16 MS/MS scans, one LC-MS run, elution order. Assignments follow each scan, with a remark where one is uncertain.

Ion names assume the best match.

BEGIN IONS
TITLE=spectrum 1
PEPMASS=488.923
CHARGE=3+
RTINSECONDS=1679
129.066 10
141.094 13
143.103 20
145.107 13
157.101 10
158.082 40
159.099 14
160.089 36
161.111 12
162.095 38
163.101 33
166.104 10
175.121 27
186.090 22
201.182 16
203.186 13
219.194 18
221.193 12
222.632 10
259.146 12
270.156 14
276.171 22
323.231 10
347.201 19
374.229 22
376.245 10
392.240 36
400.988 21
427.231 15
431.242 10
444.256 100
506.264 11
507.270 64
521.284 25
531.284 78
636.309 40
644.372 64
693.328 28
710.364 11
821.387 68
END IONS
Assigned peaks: 175.121 (y1) | 222.632 (y4²⁺) | 276.171 (y2) | 347.201 (y3) | 392.240 (b1) | 427.231 (y4-NH3) | 444.256 (y4) | 507.270 (b2) | 531.284 (y5) | 636.309 (b3) | 644.372 (y6) | 693.328 (b4) | 821.387 (b5)
Candidates, best first:
- (+304.21)-SDEGQLSPATR	confident
Chemical formula: C53[13C]7H101N18[15N]O23
Source protein: Plectin (PLEC, Q15149)

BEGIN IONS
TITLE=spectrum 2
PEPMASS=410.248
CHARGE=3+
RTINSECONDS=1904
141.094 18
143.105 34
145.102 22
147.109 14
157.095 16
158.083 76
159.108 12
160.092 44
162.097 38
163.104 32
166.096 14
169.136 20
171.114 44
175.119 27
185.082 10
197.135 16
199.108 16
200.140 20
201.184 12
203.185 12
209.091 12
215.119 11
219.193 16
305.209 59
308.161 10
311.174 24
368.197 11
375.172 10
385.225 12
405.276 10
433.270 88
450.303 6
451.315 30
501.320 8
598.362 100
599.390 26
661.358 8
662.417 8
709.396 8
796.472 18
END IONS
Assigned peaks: 175.119 (y1) | 311.174 (int PVN) | 385.225 (y3-NH3) | 405.276 (a1) | 433.270 (b1) | 501.320 (y4) | 598.362 (y5) | 796.472 (y7)
Candidates, best first:
- (+304.21)-QPTPVNIR	confident
Chemical formula: C47[13C]7H93N16[15N]O15
Source protein: Chromatin target of PRMT1 protein (CHTOP, Q9Y3Y2)

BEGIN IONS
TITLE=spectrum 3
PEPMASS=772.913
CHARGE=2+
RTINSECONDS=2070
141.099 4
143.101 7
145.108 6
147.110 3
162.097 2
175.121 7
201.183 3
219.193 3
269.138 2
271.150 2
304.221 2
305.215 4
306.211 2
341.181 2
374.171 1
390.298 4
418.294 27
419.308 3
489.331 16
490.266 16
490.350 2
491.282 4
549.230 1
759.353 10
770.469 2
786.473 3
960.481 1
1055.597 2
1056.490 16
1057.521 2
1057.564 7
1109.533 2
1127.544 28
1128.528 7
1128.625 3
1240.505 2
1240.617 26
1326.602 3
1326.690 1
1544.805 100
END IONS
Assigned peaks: 175.121 (y1) | 305.215 (whole tag) | 374.171 (y3-NH3) | 390.298 (a1) | 418.294 (b1) | 489.331 (b2) | 490.266 (y4) | 759.353 (y7) | 786.473 (b5) | 1056.490 (y10) | 1109.533 (y11-H2O) | 1127.544 (y11)
Candidates, best first:
- (+304.21)-IAPAEGPDVSER	probable
Chemical formula: C59[13C]7H109N18[15N]O23
Source protein: Insulin-like growth factor 2 mRNA-binding protein 2 (IGF2BP2, Q9Y6M1)

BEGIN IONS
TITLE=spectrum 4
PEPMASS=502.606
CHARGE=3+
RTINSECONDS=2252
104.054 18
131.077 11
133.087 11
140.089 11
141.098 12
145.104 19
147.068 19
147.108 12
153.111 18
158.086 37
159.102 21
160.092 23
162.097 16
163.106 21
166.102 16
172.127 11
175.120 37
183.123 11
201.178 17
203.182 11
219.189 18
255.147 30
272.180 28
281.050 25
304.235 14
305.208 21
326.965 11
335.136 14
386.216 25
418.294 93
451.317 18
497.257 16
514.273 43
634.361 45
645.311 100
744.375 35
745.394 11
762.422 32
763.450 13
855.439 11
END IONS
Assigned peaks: 104.054 (imm(M)) | 175.120 (y1) | 255.147 (y2-NH3) | 386.216 (y3) | 418.294 (b1) | 497.257 (y4-NH3) | 514.273 (y4) | 634.361 (b3) | 645.311 (y5) | 744.375 (y6) | 745.394 (b4-NH3) | 762.422 (b4)
Candidates, best first:
- (+304.21)-LTDQVMQNPR	confident
Chemical formula: C56[13C]7H108N19[15N]O20S
Source protein: Nucleosome assembly protein 1-like 4 (NAP1L4, Q99733)

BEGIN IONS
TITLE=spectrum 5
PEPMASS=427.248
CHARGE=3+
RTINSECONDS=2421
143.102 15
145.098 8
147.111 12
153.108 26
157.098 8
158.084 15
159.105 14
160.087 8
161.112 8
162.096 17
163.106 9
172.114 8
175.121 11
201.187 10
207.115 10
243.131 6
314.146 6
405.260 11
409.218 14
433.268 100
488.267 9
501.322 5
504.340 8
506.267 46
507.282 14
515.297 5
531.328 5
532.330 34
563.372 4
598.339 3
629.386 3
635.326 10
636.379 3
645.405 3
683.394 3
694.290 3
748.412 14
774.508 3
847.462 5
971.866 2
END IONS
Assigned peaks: 175.121 (y1) | 243.131 (int LE) | 409.218 (y3) | 433.268 (b1) | 488.267 (y4-H2O) | 504.340 (a2) | 506.267 (y4) | 532.330 (b2) | 635.326 (y5) | 748.412 (y6) | 847.462 (y7)
Candidates, best first:
- (+304.21)-QVLEPSFR	confident
Chemical formula: C51[13C]7H94N15[15N]O16
Source protein: Elongation factor 1-gamma (EEF1G, P26641)

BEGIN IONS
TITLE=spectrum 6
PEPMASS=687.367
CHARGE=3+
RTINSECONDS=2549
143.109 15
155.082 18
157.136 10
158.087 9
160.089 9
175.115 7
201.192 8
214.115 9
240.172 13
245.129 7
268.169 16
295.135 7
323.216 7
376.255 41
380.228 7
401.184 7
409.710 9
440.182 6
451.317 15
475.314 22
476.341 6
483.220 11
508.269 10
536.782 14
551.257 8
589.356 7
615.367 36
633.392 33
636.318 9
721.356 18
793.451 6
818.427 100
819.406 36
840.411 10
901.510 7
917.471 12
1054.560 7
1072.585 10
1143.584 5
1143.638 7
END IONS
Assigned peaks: 155.082 (int PG) | 175.115 (y1) | 376.255 (b1) | 409.710 (y8²⁺) | 475.314 (b2) | 551.257 (y5) | 615.367 (b4-H2O) | 633.392 (b4) | 721.356 (y7) | 818.427 (y8) | 901.510 (b8) | 917.471 (y9) | 1054.560 (b11-H2O) | 1072.585 (b11) | 1143.584 (b12)
Candidates, best first:
- (+304.21)-AVGTPGGGGGGAVPGISAMSR	probable
Chemical formula: C79[13C]7H146N27[15N]O28S
Source protein: Protein PRRC2A (PRRC2A, P48634)

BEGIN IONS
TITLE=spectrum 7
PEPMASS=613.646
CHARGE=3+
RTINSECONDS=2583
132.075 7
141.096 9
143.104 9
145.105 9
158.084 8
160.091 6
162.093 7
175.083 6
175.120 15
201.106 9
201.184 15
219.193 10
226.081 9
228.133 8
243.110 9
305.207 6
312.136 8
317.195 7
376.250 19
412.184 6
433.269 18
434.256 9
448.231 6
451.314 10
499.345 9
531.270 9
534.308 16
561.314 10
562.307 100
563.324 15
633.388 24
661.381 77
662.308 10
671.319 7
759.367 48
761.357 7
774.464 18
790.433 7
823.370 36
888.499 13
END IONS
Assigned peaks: 175.120 (y1) | 228.133 (int IN) | 243.110 (int NQ) | 317.195 (y3) | 376.250 (b1) | 412.184 (y7²⁺) | 433.269 (b2) | 448.231 (y4) | 531.270 (y5-CH4SO) | 534.308 (a3) | 562.307 (b3) | 633.388 (a4) | 661.381 (b4) | 662.308 (y6-CH4SO) | 759.367 (y7-CH4SO) | 774.464 (b5) | 823.370 (y7) | 888.499 (b6)
Candidates, best first:
- (+304.21)-AGEVINQPMM(+15.99)MAAR	possible
- (+304.21)-AGEVINQPM(+15.99)MMAAR	possible
- (+304.21)-AGEVINQPMMM(+15.99)AAR	unlikely
The fragments leave the site open.
Source protein: Vinculin (VCL, P18206)

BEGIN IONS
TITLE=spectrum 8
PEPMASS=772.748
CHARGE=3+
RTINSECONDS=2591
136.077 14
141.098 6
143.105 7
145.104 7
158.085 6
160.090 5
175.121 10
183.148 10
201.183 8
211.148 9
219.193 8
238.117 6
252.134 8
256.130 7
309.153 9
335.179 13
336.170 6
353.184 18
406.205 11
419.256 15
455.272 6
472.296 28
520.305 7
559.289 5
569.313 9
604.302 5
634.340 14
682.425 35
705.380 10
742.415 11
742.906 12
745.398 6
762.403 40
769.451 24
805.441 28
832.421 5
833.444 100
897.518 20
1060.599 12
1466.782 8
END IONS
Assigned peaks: 136.077 (imm(Y)) | 175.121 (y1) | 238.117 (int PGT-H2O) | 252.134 (int PPG) | 256.130 (int PGT) | 353.184 (int PPGT) | 419.256 (b1) | 472.296 (y4) | 520.305 (b2) | 634.340 (b3) | 682.425 (y6) | 705.380 (b4) | 762.403 (b5) | 769.451 (y7) | 833.444 (b6) | 897.518 (y8) | 1060.599 (y9) | 1466.782 (y14-NH3)
Candidates, best first:
- (+304.21)-NTNAGAPPGTAYQSPLPLSR	confident
Chemical formula: C94[13C]7H162N29[15N]O32
Source protein: 2-oxoglutarate dehydrogenase complex component E1 (OGDH, Q02218)

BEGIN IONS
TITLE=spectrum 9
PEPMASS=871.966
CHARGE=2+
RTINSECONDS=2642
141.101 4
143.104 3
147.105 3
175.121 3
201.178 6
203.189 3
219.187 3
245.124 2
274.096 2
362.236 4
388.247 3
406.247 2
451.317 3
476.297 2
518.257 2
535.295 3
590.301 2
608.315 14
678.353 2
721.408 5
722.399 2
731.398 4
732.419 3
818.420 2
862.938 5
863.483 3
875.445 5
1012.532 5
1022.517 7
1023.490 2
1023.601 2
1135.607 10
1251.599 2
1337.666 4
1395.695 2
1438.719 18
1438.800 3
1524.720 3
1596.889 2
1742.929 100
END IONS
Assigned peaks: 175.121 (y1) | 245.124 (y2-NH3) | 518.257 (y5-NH3) | 590.301 (b3-H2O) | 608.315 (b3) | 721.408 (b4) | 731.398 (y7) | 875.445 (y9) | 1012.532 (b7) | 1022.517 (y10) | 1135.607 (y11) | 1337.666 (y13)
Candidates, best first:
- (+304.21)-TSDIFGSPVTATSR	probable
Chemical formula: C68[13C]7H123N20[15N]O26
Source protein: Jupiter microtubule associated homolog 2 (JPT2, Q9H910)

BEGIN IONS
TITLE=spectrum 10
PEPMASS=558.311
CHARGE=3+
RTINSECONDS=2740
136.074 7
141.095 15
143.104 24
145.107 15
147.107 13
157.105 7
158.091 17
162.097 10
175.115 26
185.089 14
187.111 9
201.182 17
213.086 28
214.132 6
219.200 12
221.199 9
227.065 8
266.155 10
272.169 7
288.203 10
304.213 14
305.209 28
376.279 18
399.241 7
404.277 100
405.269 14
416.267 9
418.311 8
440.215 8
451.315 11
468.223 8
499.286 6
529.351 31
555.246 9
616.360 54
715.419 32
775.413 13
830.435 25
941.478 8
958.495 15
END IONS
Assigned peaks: 158.091 (y1-NH3) | 213.086 (int PD) | 288.203 (y2) | 376.279 (a1) | 399.241 (y3-NH3) | 404.277 (b1) | 416.267 (y3) | 440.215 (int PDVQ) | 529.351 (y4) | 616.360 (b3) | 715.419 (b4) | 830.435 (y7) | 941.478 (b6-NH3) | 958.495 (y8)
Candidates, best first:
- (+304.21)-VPDVQDGELQLR	confident
Chemical formula: C65[13C]7H121N20[15N]O24
Source protein: Isoform 3 of Plectin (PLEC, Q15149-3)

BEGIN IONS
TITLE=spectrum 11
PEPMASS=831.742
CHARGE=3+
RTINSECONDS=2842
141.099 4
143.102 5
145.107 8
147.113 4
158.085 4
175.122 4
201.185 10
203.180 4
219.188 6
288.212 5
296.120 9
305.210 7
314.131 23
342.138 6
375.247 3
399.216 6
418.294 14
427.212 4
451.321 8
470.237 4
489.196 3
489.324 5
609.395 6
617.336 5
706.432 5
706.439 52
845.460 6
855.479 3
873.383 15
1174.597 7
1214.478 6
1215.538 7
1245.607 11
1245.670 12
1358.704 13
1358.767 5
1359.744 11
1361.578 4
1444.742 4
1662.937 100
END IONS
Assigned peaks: 451.321 (y1) | 609.395 (y3) | 706.439 (y4) | 873.383 (b6) | 1361.578 (b10)
Candidates, best first:
- (+304.21)-SC(+45.99)GSSTPDEFPTDIPGTK(+304.21)	probable
Chemical formula: C92[13C]14H169N25[15N]2O37S2
Source protein: Eukaryotic translation initiation factor 2 subunit 3 (EIF2S3, P41091)

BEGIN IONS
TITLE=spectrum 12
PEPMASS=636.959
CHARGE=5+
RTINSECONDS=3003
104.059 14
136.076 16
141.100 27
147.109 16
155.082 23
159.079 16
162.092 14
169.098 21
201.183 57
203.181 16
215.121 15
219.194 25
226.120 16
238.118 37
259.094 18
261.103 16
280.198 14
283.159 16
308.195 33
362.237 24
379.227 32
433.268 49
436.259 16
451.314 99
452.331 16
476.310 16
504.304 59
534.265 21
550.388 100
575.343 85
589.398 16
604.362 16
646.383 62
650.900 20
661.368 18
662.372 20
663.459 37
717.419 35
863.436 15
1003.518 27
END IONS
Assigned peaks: 141.100 (int AP-CO) | 155.082 (int PG) | 169.098 (int AP) | 226.120 (int QP) | 308.195 (int PPL) | 362.237 (b1) | 433.268 (b2) | 451.314 (y1) | 476.310 (a3) | 504.304 (b3) | 550.388 (y2) | 575.343 (b4) | 646.383 (b5) | 650.900 (y10²⁺) | 663.459 (y3) | 717.419 (b6)
Candidates, best first:
- (+304.21)-GAAAAATGQPGTAPAGTPGAPPLAGMAIVK(+304.21)	probable
Chemical formula: C126[13C]14H234N38[15N]2O41S
Source protein: Transcription intermediary factor 1-beta (TRIM28, Q13263)

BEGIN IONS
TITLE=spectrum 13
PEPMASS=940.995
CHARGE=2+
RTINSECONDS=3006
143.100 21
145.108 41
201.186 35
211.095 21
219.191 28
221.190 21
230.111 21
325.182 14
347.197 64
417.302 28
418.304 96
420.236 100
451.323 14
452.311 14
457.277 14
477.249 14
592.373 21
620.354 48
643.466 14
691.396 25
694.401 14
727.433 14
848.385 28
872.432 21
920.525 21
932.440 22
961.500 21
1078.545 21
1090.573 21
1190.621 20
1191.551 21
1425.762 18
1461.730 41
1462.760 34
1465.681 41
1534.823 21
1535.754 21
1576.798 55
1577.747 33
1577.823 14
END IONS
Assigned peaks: 420.236 (b1) | 620.354 (b3) | 691.396 (b4) | 961.500 (y9) | 1190.621 (y11) | 1461.730 (y14)
Candidates, best first:
- (+304.21)-DTVATQLSEAVDATR	probable
Chemical formula: C71[13C]7H133N22[15N]O30
Source protein: Perilipin-3 (PLIN3, O60664)

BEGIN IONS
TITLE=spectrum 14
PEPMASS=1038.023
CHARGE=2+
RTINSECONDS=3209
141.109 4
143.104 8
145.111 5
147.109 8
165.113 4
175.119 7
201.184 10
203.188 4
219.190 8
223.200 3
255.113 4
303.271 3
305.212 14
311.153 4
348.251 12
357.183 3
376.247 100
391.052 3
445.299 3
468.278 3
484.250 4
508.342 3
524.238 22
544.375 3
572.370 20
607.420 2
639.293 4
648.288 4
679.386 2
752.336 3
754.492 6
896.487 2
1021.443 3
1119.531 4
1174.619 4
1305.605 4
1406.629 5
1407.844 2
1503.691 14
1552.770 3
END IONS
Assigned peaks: 175.119 (y1) | 305.212 (whole tag) | 348.251 (a1) | 376.247 (b1) | 445.299 (a2) | 524.238 (y4) | 544.375 (a3) | 572.370 (b3) | 752.336 (y13²⁺) | 1119.531 (y9) | 1406.629 (y12) | 1503.691 (y13)
Candidates, best first:
- (+304.21)-APVPTGEVYFADSFDR	probable
Chemical formula: C88[13C]7H139N22[15N]O29
Source protein: Calnexin (CANX, P27824)

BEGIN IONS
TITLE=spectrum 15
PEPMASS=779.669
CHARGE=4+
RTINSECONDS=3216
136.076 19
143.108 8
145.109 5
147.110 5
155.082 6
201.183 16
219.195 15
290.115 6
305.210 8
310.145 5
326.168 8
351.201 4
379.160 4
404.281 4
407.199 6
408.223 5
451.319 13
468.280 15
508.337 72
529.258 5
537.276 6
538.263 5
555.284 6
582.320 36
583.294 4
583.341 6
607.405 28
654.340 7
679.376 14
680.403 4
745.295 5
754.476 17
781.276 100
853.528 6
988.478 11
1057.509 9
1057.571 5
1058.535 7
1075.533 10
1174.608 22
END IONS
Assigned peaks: 136.076 (imm(Y)) | 155.082 (int GP) | 451.319 (y1) | 468.280 (b1) | 508.337 (y2) | 582.320 (b3) | 607.405 (y3) | 679.376 (b4) | 754.476 (y4) | 853.528 (y5) | 1057.509 (b8-H2O) | 1075.533 (b8) | 1174.608 (b9)
Candidates, best first:
- (+304.21)-YGGPPPDSVYSGVQPGIGTEVFVGK(+304.21)	probable
Chemical formula: C129[13C]14H219N33[15N]2O42
Source protein: Heterogeneous nuclear ribonucleoprotein R (HNRNPR, O43390)

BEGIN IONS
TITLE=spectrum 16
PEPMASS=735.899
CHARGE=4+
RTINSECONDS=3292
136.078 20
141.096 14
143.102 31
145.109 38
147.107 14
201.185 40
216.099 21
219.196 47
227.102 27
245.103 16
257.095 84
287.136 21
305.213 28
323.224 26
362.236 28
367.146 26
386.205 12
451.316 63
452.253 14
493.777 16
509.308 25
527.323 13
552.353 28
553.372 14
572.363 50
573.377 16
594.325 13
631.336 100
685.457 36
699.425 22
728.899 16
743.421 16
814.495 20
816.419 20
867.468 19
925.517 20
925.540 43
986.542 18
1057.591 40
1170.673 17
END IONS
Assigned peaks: 216.099 (int SAG) | 287.136 (int SQA) | 305.213 (whole tag) | 362.236 (b1) | 386.205 (int SQAV) | 451.316 (y1) | 572.363 (b3) | 685.457 (b4) | 699.425 (y3) | 814.495 (b5) | 925.540 (y5) | 986.542 (b7) | 1057.591 (b8) | 1170.673 (b9)
Candidates, best first:
- (+304.21)-GPLLEDGALSQAVSAGASSPEFTK(+304.21)	probable
Chemical formula: C115[13C]14H210N32[15N]2O43
Source protein: Protein FAM98A (FAM98A, Q8NCA5)

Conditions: Sample species: Homo sapiens. Recorded for this sample: strain: Calu-3; material: cells. For digestion, trypsin was used. The experiment used TripleTOF 5600 as its mass spectrometer.